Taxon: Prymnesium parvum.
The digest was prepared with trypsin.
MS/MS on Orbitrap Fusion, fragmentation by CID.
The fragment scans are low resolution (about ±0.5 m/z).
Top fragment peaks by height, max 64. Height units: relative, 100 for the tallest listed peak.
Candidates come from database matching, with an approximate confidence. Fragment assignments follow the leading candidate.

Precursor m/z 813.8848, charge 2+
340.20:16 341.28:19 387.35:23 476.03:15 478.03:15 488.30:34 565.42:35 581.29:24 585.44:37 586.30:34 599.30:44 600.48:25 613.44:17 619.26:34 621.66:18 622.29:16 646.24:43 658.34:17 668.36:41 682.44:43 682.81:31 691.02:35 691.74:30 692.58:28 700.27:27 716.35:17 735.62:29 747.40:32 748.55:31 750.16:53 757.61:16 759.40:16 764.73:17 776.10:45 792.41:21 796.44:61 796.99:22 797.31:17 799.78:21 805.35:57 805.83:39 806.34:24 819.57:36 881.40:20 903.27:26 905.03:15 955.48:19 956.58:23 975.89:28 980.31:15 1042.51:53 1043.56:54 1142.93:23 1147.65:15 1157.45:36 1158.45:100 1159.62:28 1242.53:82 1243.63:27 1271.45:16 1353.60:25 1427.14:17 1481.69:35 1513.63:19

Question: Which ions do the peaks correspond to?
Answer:
- 340.20: b3-NH3+
- 585.44: b5+
- 619.26: y5+
- 747.40: y6+
- 792.41: b7-NH3+
- 955.48: y8+
- 1042.51: y9+
- 1157.45: y10+

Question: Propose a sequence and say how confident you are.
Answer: VEQLDSHAQSQQEK [almost certain, 99%]